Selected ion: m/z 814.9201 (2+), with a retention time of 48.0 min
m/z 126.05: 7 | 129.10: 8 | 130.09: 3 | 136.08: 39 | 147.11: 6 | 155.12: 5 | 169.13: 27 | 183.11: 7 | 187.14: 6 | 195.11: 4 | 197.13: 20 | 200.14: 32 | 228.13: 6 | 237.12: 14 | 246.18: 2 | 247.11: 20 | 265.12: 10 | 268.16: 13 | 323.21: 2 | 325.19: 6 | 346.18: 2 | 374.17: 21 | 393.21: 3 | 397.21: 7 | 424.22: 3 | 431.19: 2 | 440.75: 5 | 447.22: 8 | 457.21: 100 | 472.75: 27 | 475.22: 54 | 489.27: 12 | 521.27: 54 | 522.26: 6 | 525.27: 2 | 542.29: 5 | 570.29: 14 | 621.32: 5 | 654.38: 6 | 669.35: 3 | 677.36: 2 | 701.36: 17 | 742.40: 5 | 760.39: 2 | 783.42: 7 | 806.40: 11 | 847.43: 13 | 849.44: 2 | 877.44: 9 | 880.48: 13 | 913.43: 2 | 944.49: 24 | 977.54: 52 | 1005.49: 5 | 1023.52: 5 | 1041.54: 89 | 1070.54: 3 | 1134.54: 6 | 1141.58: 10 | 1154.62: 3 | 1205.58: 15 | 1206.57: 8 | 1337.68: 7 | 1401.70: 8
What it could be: {"NLPVAEQAGQVEM[Oxidation]VK": "99%"}
Theoretical neutral mass: 1627.8240 Da | Precursor mass error: +1.0 ppm | Matched intensity: 19% | Bond coverage: 12 of 14 | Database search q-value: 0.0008 | Neutral mass: 1627.826 Da | Order not fixed by the main ion series: N1-L2, G9-Q10
Identified fragments:
a(2): 200.14
y(13)^2: 701.36
y(11): 1205.58
y(7): 806.40
y(11)-CH4SO: 1141.58
y(8): 877.44
y(13): 1401.70
y(1)-H2O: 129.10
y(1): 147.11
b(2): 228.13
y(4): 522.26
y(10): 1134.54
b(3): 325.19
y(9): 1005.49
y(7)-CH4SO: 742.40
y(5): 621.32
y(10)-CH4SO: 1070.54
y(1)-NH3: 130.09
y(3): 393.21
y(13)-CH4SO^2: 669.35
y(2): 246.18

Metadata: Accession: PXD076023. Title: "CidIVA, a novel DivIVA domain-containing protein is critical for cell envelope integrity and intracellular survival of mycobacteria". Sample details: organism: Mycobacterium smegmatis; material: cell lysate immunoprecipitate; treatment: anti-FLAG pull-down; time: 12 h growth. Proteins were digested with trypsin. Instrument: orbitrap, HCD.